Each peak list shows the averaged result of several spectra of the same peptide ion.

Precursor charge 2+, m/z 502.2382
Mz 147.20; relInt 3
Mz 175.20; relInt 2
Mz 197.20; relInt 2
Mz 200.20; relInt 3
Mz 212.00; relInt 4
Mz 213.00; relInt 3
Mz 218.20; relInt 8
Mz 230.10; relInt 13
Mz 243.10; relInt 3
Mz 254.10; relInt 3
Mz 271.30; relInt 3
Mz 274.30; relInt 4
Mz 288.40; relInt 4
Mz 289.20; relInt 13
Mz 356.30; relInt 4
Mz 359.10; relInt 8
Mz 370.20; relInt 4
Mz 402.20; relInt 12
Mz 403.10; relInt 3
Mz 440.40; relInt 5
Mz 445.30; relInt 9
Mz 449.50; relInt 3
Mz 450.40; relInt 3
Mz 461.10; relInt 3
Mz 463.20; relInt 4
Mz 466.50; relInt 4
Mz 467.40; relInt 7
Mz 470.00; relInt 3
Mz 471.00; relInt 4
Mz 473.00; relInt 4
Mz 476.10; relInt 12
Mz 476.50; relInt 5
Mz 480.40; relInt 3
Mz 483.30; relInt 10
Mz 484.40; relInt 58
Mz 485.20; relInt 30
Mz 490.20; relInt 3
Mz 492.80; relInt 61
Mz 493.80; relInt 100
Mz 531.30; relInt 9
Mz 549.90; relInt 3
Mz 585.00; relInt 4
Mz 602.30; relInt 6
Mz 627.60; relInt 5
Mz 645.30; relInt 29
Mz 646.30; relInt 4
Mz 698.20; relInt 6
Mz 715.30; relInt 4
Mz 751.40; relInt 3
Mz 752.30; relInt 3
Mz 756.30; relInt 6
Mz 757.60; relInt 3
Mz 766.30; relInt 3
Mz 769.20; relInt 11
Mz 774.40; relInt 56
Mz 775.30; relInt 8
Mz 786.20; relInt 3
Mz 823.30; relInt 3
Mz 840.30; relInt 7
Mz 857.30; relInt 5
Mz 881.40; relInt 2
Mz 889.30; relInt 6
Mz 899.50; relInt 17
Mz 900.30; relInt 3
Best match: NDENELAAK (99%)
Modifications: none
Molecular formula: C40H66N12O18
Theoretical neutral mass: 1002.4618 Da
Taxon: Schizosaccharomyces pombe
Residues whose order the peaks leave open: none
Annotated peaks: 147.20 (y1), 200.20 (y2-H2O), 212.00 (b2-H2O), 218.20 (y2), 230.10 (b2), 289.20 (y3), 359.10 (b3), 402.20 (y4), 403.10 (y4 isotope), 445.30 (y8++), 492.80 (parent-H2O++), 531.30 (y5), 602.30 (b5), 645.30 (y6), 646.30 (y6 isotope), 698.20 (b6-NH3), 715.30 (b6), 756.30 (y7-H2O), 769.20 (b7-NH3), 774.40 (y7), 775.30 (y7 isotope), 840.30 (b8-NH3), 857.30 (b8)

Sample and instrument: The sample was obtained from Schizosaccharomyces pombe. Ion dissociation was performed by CID. Fragment masses are of low resolution, good to about 0.5 m/z.